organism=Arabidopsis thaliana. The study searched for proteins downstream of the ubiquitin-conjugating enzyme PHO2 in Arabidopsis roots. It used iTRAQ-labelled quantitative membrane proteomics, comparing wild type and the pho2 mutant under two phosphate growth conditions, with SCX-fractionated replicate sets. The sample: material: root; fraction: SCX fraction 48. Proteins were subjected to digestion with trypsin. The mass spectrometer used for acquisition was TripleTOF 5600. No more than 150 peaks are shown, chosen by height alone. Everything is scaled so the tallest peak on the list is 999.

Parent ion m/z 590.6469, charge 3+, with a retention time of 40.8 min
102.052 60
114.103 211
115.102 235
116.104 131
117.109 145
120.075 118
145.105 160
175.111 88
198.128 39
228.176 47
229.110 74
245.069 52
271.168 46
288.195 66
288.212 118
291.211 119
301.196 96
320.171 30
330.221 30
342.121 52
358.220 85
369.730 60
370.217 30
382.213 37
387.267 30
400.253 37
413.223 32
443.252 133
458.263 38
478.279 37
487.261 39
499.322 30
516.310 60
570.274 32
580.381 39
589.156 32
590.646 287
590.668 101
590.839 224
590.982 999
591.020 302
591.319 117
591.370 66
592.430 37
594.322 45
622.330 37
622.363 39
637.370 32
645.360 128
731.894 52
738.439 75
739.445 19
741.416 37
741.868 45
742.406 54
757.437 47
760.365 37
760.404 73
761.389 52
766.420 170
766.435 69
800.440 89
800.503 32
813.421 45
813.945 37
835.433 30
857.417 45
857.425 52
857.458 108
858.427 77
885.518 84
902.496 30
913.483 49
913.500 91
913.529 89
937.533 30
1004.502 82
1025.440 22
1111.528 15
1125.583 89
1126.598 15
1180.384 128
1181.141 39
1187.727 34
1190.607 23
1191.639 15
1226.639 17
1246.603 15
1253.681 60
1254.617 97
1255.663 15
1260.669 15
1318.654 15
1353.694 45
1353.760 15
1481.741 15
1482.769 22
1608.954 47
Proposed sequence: (+144.10)-YK(+144.10)GEFPDEVELR
Chance of being right: 0.99
Chemical formula: C75[13C]6H124N18[15N]2O24
Calculated mass: 1768.9239 Da
Precursor error: -2.9 ppm
Measured neutral mass: 1768.919 Da
Residues the ladder does not order: G3-E4, P6-D7, L11-R12
Explained peaks: 114.103 is reporter | 115.102 is reporter | 116.104 is reporter | 117.109 is reporter | 516.310 is y4 | 580.381 is b2 | 590.646 is parent+++ | 645.360 is y5 | 731.894 is y11++ | 738.439 is a4 | 739.445 is a4 isotope | 741.868 is b10++ | 766.435 is b4 | 857.425 is y7 | 913.500 is b5 | 1004.502 is y8 | 1125.583 is b7 | 1254.617 is b8 | 1353.694 is b9